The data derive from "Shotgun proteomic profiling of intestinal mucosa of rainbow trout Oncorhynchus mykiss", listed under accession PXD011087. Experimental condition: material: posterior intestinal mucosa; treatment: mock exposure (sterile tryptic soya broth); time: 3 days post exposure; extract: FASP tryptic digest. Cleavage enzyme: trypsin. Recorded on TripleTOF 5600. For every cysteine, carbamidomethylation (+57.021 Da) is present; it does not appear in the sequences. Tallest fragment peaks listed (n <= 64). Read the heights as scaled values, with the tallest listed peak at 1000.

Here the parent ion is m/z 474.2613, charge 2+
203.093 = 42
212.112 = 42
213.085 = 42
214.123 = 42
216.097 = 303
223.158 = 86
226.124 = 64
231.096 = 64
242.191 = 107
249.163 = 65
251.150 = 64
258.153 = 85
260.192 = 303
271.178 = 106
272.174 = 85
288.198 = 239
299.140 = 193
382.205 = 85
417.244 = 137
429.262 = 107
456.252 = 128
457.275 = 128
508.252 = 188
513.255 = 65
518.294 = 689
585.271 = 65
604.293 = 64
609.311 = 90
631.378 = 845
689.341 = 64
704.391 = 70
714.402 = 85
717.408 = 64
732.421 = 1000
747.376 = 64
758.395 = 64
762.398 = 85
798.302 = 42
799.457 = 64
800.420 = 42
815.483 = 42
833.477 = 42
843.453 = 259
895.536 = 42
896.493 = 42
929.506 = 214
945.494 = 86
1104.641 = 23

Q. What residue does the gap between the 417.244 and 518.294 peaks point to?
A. The observed gap, 101.050, agrees with the residue mass of threonine (T), 101.048.

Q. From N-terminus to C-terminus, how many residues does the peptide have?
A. 8 amino acid residues.

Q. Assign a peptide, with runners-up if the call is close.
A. NTTLTELR (confident)

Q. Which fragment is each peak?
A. 732.421 (y6); 631.378 (y5); 518.294 (y4); 216.097 (b2); 288.198 (y2); 299.140 (b3-H2O); 417.244 (y3); 271.178 (y2-NH3); 714.402 (y6-H2O); 231.096 (TE internal); 213.085 (TE-H2O internal); 833.477 (y7)

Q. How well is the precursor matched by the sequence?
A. Calculated m/z: 474.2615; error: -0.3 ppm.